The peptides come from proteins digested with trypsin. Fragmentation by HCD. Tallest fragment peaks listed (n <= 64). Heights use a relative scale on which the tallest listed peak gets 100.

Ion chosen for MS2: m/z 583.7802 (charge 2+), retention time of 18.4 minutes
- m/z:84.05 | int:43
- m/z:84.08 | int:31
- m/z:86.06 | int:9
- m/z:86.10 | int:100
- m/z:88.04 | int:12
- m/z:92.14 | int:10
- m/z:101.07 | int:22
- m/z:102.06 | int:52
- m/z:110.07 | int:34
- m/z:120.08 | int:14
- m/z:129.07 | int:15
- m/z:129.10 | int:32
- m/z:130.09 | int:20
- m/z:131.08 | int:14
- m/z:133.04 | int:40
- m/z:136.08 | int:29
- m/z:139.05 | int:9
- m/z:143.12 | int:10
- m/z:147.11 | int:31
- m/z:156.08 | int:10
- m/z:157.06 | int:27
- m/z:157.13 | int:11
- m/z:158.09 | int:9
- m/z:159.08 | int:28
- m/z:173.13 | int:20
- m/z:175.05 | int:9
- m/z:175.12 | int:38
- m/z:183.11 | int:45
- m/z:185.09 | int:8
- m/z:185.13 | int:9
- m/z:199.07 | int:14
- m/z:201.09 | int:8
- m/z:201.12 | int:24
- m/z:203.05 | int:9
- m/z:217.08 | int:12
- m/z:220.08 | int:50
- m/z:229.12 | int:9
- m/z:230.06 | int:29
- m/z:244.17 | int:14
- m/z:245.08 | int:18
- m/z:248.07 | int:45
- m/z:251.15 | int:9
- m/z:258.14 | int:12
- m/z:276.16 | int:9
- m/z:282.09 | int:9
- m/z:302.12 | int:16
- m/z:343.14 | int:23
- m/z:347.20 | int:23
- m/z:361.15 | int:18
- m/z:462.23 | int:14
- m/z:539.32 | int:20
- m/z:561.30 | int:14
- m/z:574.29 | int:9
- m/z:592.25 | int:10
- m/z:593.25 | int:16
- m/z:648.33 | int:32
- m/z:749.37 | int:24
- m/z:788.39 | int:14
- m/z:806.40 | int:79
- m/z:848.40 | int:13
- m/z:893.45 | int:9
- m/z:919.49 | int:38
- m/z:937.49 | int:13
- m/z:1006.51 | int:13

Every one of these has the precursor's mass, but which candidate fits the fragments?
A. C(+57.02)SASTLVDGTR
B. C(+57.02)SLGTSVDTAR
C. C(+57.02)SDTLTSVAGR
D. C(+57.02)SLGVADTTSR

B = C(+57.02)SLGTSVDTAR. Totals of matched b and y ions: 4 for A, 11 for B, 4 for C and 7 for D.

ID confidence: 0.99
Annotated peaks:
175.12	y1
347.20	y3
462.23	y4
561.30	y5
648.33	y6
749.37	y7
806.40	y8
919.49	y9
1006.51	y10
248.07	b2
361.15	b3
158.09	y1-NH3
788.39	y8-H2O
230.06	b2-H2O
343.14	b3-H2O
133.04	a1
220.08	a2
131.08	GT-CO internal
159.08	GT internal
173.13	SL-CO internal
183.11	SL-H2O internal
199.07	DT-H2O internal
201.12	SL internal
217.08	DT internal
258.14	SLG internal
86.10	immonium L/I
88.04	immonium D